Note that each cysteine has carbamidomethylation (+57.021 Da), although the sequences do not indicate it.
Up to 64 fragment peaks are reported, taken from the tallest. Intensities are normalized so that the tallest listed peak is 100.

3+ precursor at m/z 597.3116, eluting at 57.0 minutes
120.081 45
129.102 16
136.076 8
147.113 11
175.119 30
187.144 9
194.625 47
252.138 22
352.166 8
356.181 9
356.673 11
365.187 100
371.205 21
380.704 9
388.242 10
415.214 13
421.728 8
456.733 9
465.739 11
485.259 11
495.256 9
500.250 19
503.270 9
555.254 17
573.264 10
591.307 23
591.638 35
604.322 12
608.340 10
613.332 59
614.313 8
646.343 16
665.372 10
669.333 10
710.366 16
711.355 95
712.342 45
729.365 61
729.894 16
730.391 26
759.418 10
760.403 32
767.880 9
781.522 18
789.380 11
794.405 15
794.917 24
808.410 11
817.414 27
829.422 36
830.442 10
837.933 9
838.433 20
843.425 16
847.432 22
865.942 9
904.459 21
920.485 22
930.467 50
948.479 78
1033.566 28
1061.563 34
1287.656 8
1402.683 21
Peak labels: y1 +R (175.12), y3 +GR (388.24), y3 2+ (194.63), y4 +D (503.27), y4 2+ (252.14), y6 +PE (729.37), y6 2+ (365.19), y7 2+ +I (421.73), y12 2+ (710.37), y13 2+ +D (767.88), y14 2+ +V (817.41), b3 +RVD (371.21), b4 +E (500.25), b5 +L (613.33), b6 +F (760.40), b6 2+ (380.70), b7 +S (847.43), b8 +T (948.48), b9 +I (1061.56), b11 +PE (1287.66), b12 +D (1402.68), b14 2+ +GR (808.41), y4-H2O (485.26), y6-H2O (711.36), y6-NH3 (712.34), y6-H2O 2+ (356.18), y6-NH3 2+ (356.67), b2-NH3 2+ (120.08), b7-H2O (829.42), b7-H2O 2+ (415.21), b8-H2O (930.47), b8-H2O 2+ (465.74), a8 (920.49), a9 (1033.57), parent-H2O 3+ (591.31), parent-NH3 3+ (591.64), internal PEDGR (555.25)
Likeliest peptide: RVDELFSTIPEDGRR
Certainty: 0.99
Mass error: +0.6 ppm
Matched intensity: 76%
Cleavages seen: 12 of 14
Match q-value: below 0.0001
Protein: NAD(P)-binding domain-containing protein (KIW84_075688, A0A9D4ZZT6)
Location: 343-357
Protein's organism: Pisum sativum
Precursor neutral mass: 1788.913 Da

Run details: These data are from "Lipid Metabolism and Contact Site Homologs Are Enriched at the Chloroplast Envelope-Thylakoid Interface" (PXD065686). Derived from Lathyrus oleraceus. Sample details: material: chloroplast membrane fraction; extract: sucrose gradient membrane fraction, in-gel tryptic digest. Proteins were proteolysed with trypsin. MS instrument: Orbitrap Eclipse.